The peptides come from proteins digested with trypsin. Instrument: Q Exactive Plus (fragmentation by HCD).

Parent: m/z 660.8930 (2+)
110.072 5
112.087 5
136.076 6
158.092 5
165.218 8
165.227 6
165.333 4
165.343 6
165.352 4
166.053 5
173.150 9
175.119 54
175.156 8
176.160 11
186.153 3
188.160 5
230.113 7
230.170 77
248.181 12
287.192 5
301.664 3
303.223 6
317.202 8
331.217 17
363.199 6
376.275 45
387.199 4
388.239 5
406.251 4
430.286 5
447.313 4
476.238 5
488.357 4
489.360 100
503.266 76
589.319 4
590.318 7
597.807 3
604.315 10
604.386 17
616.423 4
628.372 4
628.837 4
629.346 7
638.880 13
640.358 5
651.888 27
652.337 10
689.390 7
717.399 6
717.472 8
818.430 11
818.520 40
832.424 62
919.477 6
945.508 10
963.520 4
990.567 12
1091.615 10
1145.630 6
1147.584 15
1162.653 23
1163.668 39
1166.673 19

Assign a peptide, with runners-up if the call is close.
  [+229.1629]-TGDTIDLK[+229.1629], probability 0.99

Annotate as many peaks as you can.
cleaved tag at 230.170, a_1 at 303.223, b_1 at 331.217, y_1 at 376.275, b_2 at 388.239, y_2 at 489.360, b_3 at 503.266, b_4 at 604.315, y_3 at 604.386, parent-H2O(2+) at 651.888, b_5 at 717.399, y_4 at 717.472, y_5 at 818.520, b_6 at 832.424, b_7 at 945.508, y_7 at 990.567
Likely co-fragmented peptide: [+229.1629]-SLC[+57.0215]VETLDR/2 at m/z 661.35, with y_1 at 175.119, b_2 at 430.286, b_3 at 590.318, b_5 at 818.430, b_6 at 919.477, b_8 at 1147.584